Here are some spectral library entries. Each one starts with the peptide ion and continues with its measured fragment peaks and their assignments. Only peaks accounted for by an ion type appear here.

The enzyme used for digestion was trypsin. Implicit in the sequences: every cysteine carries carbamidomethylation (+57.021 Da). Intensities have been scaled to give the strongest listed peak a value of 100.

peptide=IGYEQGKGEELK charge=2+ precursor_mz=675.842
	mass=130.085;height=24 [y1-NH3+]
	mass=136.078;height=100 [imm(Y)]
	mass=147.110;height=21 [y1+]
	mass=260.201;height=38 [y2+]
	mass=371.226;height=26 [y3-H2O+]
	mass=389.234;height=18 [y3+]
	mass=557.289;height=16 [y5-H2O+]
	mass=575.295;height=38 [y5+]
	mass=703.412;height=16 [y6+]
	mass=760.420;height=44 [y7+]
	mass=870.453;height=24 [y8-H2O+]
	mass=871.437;height=26 [y8-NH3+]
	mass=888.496;height=18 [y8+]
	mass=1017.522;height=21 [y9+]
	mass=1091.485;height=21 [b10+]
	mass=1237.603;height=33 [y11+]
Confidence: 99%

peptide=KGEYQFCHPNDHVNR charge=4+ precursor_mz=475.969
	mass=110.074;height=100 [imm(H)]
	mass=136.078;height=60 [imm(Y)]
	mass=175.122;height=23 [y1+]
	mass=212.104;height=12 [internal PN]
	mass=270.100;height=11 [internal CH-CO]
	mass=289.162;height=25 [y2+]
	mass=298.095;height=26 [internal CH]
	mass=298.144;height=15 [b3-NH3+]
	mass=388.232;height=60 [y3+]
	mass=426.209;height=27 [y7++]
	mass=464.190;height=21 [internal HPND]
	mass=478.227;height=11 [b4+]
	mass=508.260;height=11 [y4-NH3+]
	mass=525.280;height=82 [y4+]
	mass=589.252;height=14 [b5-NH3+]
	mass=640.304;height=13 [y5+]
	mass=648.280;height=11 [y10++]
	mass=677.299;height=10 [internal PNDHVN]
	mass=703.792;height=10 [y11-NH3++]
	mass=737.339;height=11 [y6-NH3+]
	mass=833.403;height=12 [y7-H2O+]
	mass=834.371;height=13 [y7-NH3+]
	mass=851.407;height=92 [y7+]
	mass=1405.631;height=10 [y11-H2O+]
Confidence: 99%

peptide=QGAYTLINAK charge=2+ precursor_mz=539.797
	mass=101.073;height=18 [a1+]
	mass=168.079;height=34 [b2-H2O+]
	mass=186.088;height=26 [b2+]
	mass=218.151;height=63 [y2+]
	mass=239.116;height=60 [b3-H2O+]
	mass=240.096;height=39 [b3-NH3+]
	mass=315.162;height=37 [y3-NH3+]
	mass=332.189;height=100 [y3+]
	mass=336.152;height=27 [internal AYT]
	mass=341.220;height=23 [internal LIN]
	mass=402.178;height=49 [b4-H2O+]
	mass=428.252;height=21 [y4-NH3+]
	mass=445.285;height=32 [y4+]
	mass=558.359;height=64 [y5+]
	mass=659.401;height=50 [y6+]
	mass=729.407;height=21 [b7-H2O+]
	mass=822.471;height=18 [y7+]
	mass=843.432;height=26 [b8-H2O+]
Confidence: 99%